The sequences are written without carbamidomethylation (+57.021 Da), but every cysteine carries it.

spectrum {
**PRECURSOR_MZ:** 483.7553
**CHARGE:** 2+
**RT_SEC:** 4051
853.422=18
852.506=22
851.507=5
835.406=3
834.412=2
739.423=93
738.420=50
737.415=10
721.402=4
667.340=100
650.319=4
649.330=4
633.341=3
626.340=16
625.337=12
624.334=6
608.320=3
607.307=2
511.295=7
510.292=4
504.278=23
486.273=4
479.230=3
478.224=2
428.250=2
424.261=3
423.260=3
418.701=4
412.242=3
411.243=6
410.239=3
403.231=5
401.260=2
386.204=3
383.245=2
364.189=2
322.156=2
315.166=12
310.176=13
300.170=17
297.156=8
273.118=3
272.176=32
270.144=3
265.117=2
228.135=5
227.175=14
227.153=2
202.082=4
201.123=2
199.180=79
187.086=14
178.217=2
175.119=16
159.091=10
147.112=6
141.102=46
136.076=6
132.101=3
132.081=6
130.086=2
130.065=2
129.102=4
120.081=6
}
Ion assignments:
175.119,y(1)+ +R
403.231,y(3)+ +LD
504.278,y(4)+ +T
667.340,y(5)+ +Y
853.422,y(6)+ +W
300.170,b(2)+ +LW
273.118,y(2)-NH3+
386.204,y(3)-NH3+
649.330,y(5)-H2O+
650.319,y(5)-NH3+
835.406,y(6)-H2O+
418.701,y(6)-NH3++
272.176,a(2)+
136.076,imm. Y
159.091,imm. W
Interpretation: LWYTLDR [high, 99%]
Modifications: none
Molecular formula: C46H67N11O12
Error: -1.1 ppm
Matched intensity: 33%
Backbone bonds with an ion: 5 of 6
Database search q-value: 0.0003
Stretches of unproven order: L5-D6
Likely also present: LIINSLYK (2+), giving y(1)+ 147.112, b(2)+ 227.175, y(2)+ 310.176, y(3)+ 423.260, y(4)+ 510.292, y(5)+ 624.334, y(6)+ 737.415

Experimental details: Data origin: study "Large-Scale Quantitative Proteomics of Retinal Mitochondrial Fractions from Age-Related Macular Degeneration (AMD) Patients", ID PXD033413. In terms of species, the sample is from Homo sapiens. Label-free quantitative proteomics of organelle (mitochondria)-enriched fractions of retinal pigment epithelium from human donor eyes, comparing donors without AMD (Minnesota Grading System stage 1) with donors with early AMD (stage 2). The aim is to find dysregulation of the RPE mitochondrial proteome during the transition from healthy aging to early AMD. Conditions of this sample: material: retinal pigment epithelium, organelle-enriched fraction; clinical group: early AMD (Minnesota Grading System stage 2). enzyme=trypsin. Acquisition instrument: Orbitrap Fusion Lumos.